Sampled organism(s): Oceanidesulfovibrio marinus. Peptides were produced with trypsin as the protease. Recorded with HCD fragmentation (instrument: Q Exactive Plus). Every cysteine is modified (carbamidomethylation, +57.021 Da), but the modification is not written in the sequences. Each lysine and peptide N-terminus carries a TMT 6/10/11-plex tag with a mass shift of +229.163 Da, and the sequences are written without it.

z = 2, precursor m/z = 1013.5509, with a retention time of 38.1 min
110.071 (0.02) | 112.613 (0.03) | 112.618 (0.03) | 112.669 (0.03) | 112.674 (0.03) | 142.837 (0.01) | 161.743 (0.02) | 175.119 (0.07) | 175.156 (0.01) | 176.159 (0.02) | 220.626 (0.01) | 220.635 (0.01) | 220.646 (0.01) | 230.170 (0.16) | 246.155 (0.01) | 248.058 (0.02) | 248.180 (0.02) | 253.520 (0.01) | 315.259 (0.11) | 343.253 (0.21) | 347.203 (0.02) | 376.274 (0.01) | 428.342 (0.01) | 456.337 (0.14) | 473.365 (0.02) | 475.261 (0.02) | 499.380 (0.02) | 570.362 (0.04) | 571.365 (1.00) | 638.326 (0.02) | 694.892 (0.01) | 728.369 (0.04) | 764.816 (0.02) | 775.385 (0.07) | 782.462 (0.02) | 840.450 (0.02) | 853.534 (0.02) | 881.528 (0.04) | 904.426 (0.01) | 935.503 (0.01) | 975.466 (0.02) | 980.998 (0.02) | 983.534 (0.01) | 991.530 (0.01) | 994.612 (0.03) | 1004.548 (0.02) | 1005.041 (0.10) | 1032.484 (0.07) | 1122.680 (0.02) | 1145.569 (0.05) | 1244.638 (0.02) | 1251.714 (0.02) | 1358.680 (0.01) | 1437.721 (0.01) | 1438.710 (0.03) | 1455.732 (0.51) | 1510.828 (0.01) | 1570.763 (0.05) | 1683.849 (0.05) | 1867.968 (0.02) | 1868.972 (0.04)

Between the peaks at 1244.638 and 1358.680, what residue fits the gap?
Measured gap 114.042 versus residue mass 114.043: a match to asparagine (N).

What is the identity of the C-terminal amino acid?
Arginine, written R.

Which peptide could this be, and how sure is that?
ILDPNVLGAEHYQTAR
Probability: 0.99
Could also be: none

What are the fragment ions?
175.119 y1; 246.155 y2; 347.203 y3; 475.261 y4; 638.326 y5; 775.385 y6; 904.426 y7; 975.466 y8; 1032.484 y9; 1145.569 y10; 1244.638 y11; 1358.680 y12; 1455.732 y13; 728.369 y13²⁺; 1570.763 y14; 1683.849 y15; 343.253 b1; 456.337 b2; 571.365 b3; 782.462 b5; 881.528 b6; 994.612 b7; 1122.680 b9; 1251.714 b10; 694.892 b11²⁺; 840.450 b13²⁺; 1437.721 y13-H2O; 1438.710 y13-NH3; 315.259 a1; 428.342 a2; 853.534 a6; 1004.548 p-H2O²⁺; 1005.041 p-NH3²⁺; 110.071 imm H; 230.170 whole tag